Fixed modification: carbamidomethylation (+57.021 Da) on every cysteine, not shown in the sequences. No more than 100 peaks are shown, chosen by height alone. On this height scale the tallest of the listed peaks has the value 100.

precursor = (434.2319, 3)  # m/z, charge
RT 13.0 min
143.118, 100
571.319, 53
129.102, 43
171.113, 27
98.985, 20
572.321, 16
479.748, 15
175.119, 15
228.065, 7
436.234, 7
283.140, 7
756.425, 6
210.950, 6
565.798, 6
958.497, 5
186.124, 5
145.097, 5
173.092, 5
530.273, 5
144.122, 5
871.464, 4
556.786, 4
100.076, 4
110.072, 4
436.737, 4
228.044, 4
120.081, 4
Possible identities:
1) GIATSN[+0.9840]GKPAVER: 0.98
PTMs: deamidation on N6
Formula: C54H93N17O20
Taxon: Caulobacter vibrioides
Identified fragments: 143.118 a2, 144.122 a2 isotope, 145.097 int(AT-28), 171.113 b2, 173.092 int(AT), 175.119 y1, 186.124 int(GK), 436.234 y8^2+, 436.737 y8^2+ isotope, 479.748 y9^2+, 530.273 y10^2+, 556.786 y11-18^2+, 565.798 y11^2+, 571.319 y5, 572.321 y5 isotope, 756.425 y7, 871.464 y8, 958.497 y9

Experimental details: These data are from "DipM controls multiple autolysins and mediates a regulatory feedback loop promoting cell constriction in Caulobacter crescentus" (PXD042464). Sample from Caulobacter vibrioides. Sample conditions: strain: NA1000 derivative; material: cells; extract: anti-FLAG co-immunoprecipitation after formaldehyde crosslinking. Digestion: trypsin. For these measurements the instrument was Q Exactive Plus and fragmentation was done by HCD.